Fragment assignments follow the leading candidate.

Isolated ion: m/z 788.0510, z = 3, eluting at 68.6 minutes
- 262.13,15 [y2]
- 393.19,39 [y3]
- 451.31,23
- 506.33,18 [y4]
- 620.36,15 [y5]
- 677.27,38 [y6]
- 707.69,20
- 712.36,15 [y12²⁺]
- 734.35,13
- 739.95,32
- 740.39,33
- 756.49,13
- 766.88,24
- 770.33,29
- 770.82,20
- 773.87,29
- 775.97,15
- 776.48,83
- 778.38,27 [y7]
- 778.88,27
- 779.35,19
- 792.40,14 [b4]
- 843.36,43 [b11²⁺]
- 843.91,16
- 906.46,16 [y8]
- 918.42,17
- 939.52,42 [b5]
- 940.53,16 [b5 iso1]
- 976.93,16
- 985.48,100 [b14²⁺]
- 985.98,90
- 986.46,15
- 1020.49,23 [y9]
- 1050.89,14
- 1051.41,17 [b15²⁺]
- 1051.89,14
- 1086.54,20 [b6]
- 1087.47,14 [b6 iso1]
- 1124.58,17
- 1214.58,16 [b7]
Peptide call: [+304.2071]-QETEFFQQNQTGNIMSR, 99%
Theoretical neutral mass: 2361.1344 Da; Mass error: -1.4 ppm; Backbone bonds with an ion: 12 of 16; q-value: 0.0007; Precursor neutral mass: 2361.131 Da

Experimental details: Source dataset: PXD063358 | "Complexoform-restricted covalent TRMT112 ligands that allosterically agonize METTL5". The sample comes from Homo sapiens. Sample details: strain: Ramos; material: cells; extract: streptavidin enrichment of probe-labelled proteins (protein-directed ABPP); method: TMT multiplex, MS3, Orbitrap; multiplexed conditions: DMSO or competitors FWG-1A, FWG-1B, FWG-2A, FWG-2B (50 µM, 3 h) followed by alkyne probes FWG-3A, FWG-3B, FWG-4A, FWG-4B (10 µM, 1 h); fraction: 06. The protein sample was treated with trypsin for digestion. Frag. method: CID. Low-resolution MS/MS; allow 0.5 m/z on fragment masses.